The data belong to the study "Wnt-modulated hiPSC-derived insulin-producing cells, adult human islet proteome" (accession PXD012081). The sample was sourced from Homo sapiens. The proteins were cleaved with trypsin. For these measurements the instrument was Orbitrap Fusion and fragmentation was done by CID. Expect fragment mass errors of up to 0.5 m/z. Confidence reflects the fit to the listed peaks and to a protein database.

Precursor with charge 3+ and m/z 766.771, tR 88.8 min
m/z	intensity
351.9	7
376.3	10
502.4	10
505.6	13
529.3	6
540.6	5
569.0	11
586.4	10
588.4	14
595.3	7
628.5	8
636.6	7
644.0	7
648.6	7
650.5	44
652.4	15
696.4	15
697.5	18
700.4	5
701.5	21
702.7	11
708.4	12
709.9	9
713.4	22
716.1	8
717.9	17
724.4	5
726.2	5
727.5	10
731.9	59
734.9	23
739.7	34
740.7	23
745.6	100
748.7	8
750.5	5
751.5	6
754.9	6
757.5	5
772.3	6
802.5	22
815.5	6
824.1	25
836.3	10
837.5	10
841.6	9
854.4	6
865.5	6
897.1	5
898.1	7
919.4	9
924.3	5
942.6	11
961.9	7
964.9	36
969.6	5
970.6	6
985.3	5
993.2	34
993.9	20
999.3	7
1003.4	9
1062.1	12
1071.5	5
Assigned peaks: 376.3 = y1 +K(+229.16), 505.6 = y2 +E, 652.4 = y3 +M(+15.99), 648.6 = y9²⁺, 351.9 = b2²⁺ +(+229.16)-K(+229.16)D, 586.4 = b7²⁺, 650.5 = b8²⁺ +Q, 731.9 = b9²⁺ +Y, 824.1 = b11²⁺ +AL, 748.7 = y4-NH3
Suggested sequence: (+229.16)-K(+229.16)DLSTPAQYALM(+15.99)EK(+229.16) 99%
Modified residues: a TMT 6/10/11-plex tag on the N-terminus, a TMT 6/10/11-plex tag on K1, oxidation on M12 and a TMT 6/10/11-plex tag on K14
Molecular formula: C94[13C]12H175N20[15N]3O30S
Calculated monoisotopic mass: 2297.2910 Da
Explained intensity: 22%
Bonds covered: 8 of 13